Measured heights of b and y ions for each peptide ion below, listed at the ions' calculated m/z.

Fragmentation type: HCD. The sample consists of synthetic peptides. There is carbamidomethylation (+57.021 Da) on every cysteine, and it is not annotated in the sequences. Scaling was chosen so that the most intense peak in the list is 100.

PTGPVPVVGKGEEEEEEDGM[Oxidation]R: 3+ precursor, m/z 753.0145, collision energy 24
199.11	33	b2+
256.13	11	b3+
379.18	9	y3+
452.25	38	b5+
559.81	5	b12++
623.25	8	y5+
624.34	4	b13++
648.37	7	b7+
727.29	5	y12++
755.80	13	y13++
805.34	10	y14++
881.33	6	y7+
882.42	24	b17++
903.40	100	y16++
952.93	6	y17++
1001.46	18	y18++
1010.37	12	y8+
1029.97	69	y19++
1080.49	30	y20++
1325.48	7	y11+

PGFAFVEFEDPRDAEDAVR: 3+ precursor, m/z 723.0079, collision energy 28
155.08	6	b2+
175.12	2	y1+
302.15	7	b3+
345.22	3	y3+
373.19	7	b4+
460.25	1	y4+
514.76	100	y9++
520.26	5	b5+
572.27	1	y10++
619.32	4	b6+
636.79	1	y11++
660.33	1	y6+
710.33	3	y12++
748.37	2	b7+
774.85	7	y13++
775.36	5	y7+
824.38	9	y14++
854.39	1	b15++
895.43	1	b8+
897.92	10	y15++
911.90	1	b16++
933.44	6	y16++
1006.97	3	y17++
1024.48	1	b9+
1028.51	2	y9+
1035.48	5	y18++
1139.50	10	b10+

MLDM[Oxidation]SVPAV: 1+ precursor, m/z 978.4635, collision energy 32
189.12	5	y2+
245.13	16	b2+
286.18	69	y3+
360.16	100	b3+
385.24	12	y4+
507.19	49	b4+
594.23	36	b5+
693.29	13	b6+

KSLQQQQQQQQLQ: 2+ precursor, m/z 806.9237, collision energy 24
147.08	19	y1+
216.13	2	b2+
260.16	41	y2+
329.22	5	b3+
388.22	15	y3+
457.28	9	b4+
485.26	1	b8++
516.28	12	y4+
549.29	4	b9++
585.34	10	b5+
613.32	17	b10++
644.34	8	y5+
677.35	74	b11++
713.39	13	b6+
733.89	100	b12++
772.39	7	y6+
841.45	16	b7+
900.45	5	y7+
969.51	15	b8+
1028.51	4	y8+
1097.57	19	b9+
1156.57	4	y9+
1225.63	18	b10+
1284.63	2	y10+
1353.69	13	b11+
1466.77	3	b12+

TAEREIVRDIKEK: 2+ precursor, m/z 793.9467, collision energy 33
147.11	23	y1+
173.09	14	b2+
276.16	30	y2+
404.25	21	y3+
458.24	17	b4+
517.33	40	y4+
535.78	100	b9++
632.36	23	y5+
643.38	40	y10++
656.37	69	b11++
700.36	12	b6+
720.89	80	b12++
955.53	14	b8+
1070.56	13	b9+

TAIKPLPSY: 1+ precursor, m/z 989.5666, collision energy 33
173.09	16	b2+
269.11	6	y2+
286.18	14	b3+
366.17	100	y3+
414.27	3	b4+
479.25	7	y4+
511.32	17	b5+
576.30	28	y5+
624.41	28	b6+
704.40	20	y6+
808.49	1	b8+
817.48	3	y7+